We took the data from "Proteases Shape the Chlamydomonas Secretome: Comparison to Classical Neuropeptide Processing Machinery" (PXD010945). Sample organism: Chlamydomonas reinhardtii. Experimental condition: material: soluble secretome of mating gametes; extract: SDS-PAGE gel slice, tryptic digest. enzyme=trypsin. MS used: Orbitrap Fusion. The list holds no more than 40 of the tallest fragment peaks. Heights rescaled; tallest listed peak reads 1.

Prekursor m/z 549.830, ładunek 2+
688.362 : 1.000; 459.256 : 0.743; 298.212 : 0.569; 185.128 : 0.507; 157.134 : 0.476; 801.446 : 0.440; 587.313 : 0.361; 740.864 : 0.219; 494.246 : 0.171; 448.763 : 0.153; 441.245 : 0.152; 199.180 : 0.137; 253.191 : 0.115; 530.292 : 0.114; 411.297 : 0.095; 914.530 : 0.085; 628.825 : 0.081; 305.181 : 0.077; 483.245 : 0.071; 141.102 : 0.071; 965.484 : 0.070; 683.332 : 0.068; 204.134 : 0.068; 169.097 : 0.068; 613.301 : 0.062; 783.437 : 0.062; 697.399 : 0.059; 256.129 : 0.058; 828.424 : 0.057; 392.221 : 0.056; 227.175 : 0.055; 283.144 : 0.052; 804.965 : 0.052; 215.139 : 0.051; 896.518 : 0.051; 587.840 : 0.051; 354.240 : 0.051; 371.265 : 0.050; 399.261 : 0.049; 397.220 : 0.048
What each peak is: 204.134 [y2]; 305.181 [y3]; 459.256 [y5]; 530.292 [y6]; 587.313 [y7]; 688.362 [y8]; 801.446 [y9]; 914.530 [y10]; 185.128 [b2]; 298.212 [b3]; 411.297 [b4]; 441.245 [y5-H2O]; 783.437 [y9-H2O]; 392.221 [y9-H2O(2+)]; 896.518 [y10-H2O]; 448.763 [y10-H2O(2+)]; 157.134 [a2]; 141.102 [int. AP-CO]; 169.097 [int. AP]; 199.180 [int. LL-CO]; 215.139 [int. LT]; 227.175 [int. LL]; 256.129 [int. PGT]
Sequences that fit: {"ALLLTGAPGTGK": "99%"}
Elemental formula: C49H87N13O15 | Matched intensity: 80% | Cleavages seen: 8 of 11 | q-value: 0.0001 | Observed mass: 1097.645 Da | Stretches of unproven order: A1-L2, P8-G9, G11-K12